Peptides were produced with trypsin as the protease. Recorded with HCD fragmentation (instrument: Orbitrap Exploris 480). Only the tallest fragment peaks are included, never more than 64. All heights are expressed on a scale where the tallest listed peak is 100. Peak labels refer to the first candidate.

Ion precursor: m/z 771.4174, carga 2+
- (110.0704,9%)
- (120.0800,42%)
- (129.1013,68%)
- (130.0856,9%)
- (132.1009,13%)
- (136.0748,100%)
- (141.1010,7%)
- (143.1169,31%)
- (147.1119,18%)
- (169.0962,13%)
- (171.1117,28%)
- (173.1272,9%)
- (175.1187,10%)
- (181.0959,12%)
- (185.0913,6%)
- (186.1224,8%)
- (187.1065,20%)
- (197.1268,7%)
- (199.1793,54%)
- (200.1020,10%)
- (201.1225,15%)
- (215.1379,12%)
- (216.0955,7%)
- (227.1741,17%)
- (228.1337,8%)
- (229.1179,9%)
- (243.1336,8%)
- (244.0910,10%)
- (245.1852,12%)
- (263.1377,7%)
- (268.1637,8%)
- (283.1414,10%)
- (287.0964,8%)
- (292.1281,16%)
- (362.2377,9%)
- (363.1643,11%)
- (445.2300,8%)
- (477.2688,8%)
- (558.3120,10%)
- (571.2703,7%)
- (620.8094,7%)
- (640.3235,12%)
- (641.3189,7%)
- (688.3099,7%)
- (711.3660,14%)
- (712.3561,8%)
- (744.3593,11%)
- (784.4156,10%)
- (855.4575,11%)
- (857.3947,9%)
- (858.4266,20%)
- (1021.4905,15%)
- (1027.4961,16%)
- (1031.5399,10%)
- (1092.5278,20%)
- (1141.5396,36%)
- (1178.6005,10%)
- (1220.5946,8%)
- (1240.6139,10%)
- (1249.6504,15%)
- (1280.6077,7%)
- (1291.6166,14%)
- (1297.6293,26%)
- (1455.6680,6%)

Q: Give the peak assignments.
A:
- y1, 132.1009
- y2-H2O, 227.1741
- y2, 245.1852
- b11^2, 571.2703
- b12^2, 620.8094
- b13-H2O^2, 640.3235
- b7, 784.4156
- b8, 855.4575
- b10, 1027.4961
- b11, 1141.5396
- b12, 1240.6139
- b13-NH3, 1280.6077
- b13, 1297.6293

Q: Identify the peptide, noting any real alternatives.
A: KLLDQGEAGDNVGLL [0.99]